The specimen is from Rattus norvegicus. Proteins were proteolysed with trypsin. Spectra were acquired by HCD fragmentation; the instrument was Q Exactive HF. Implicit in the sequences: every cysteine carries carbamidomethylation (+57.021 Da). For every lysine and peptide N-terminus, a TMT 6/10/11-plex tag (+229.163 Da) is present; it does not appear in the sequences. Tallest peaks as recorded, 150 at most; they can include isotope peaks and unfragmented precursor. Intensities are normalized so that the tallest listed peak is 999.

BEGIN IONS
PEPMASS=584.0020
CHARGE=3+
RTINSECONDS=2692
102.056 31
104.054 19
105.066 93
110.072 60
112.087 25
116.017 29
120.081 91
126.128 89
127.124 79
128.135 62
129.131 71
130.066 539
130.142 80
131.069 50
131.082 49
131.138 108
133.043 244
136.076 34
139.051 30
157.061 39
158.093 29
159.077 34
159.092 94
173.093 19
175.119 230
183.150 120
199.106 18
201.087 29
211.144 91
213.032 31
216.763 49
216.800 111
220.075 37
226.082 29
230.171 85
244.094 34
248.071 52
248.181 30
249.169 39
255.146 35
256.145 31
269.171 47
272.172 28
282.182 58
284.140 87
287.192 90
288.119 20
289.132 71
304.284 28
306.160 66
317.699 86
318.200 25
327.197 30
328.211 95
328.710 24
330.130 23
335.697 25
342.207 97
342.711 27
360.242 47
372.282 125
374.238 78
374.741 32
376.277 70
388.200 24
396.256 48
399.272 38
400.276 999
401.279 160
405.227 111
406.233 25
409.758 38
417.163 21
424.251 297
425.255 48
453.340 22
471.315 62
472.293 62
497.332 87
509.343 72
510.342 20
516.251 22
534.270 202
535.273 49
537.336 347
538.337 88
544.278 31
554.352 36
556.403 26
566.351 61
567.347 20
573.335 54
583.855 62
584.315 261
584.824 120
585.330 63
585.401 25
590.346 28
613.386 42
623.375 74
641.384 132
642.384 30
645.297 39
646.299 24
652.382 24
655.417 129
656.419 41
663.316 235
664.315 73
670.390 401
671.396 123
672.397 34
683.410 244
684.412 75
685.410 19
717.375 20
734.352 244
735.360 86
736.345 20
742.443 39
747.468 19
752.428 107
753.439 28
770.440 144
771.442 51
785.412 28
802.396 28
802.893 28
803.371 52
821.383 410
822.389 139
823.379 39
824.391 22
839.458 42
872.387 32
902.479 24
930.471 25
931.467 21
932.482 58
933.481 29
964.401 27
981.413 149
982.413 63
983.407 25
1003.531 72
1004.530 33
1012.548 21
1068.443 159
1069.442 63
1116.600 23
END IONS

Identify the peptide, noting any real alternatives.
1. GHIPLAFDPTSIPR (prob. 0.99)

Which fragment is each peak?
  175.119 y1
  272.172 y2
  472.293 y4
  573.335 y5
  670.390 y6
  335.697 y6(2+)
  785.412 y7
  932.482 y8
  1003.531 y9
  1116.600 y10
  405.227 y11(3+)
  287.192 b1
  424.251 b2
  537.336 b3
  269.171 b3(2+)
  317.699 b4(2+)
  747.468 b5
  374.238 b5(2+)
  409.758 b6(2+)
  158.093 y1-NH3
  255.146 y2-NH3
  652.382 y6-H2O
  396.256 a2
  509.343 a3
  282.182 internal PLA
  544.278 internal PLAFD
  110.072 imm H
  112.087 imm R-NH3
  120.081 imm F
  230.171 whole tag
  126.128 tag reporter
  127.124 tag reporter
  128.135 tag reporter
  129.131 tag reporter
  130.142 tag reporter
  131.138 tag reporter
  318.200 b4(2+) iso1
  374.741 b5(2+) iso1
  425.255 b2 iso1
  510.342 a3 iso1
  538.337 b3 iso1
  671.396 y6 iso1
  672.397 y6 iso2
  933.481 y8 iso1
  1004.530 y9 iso1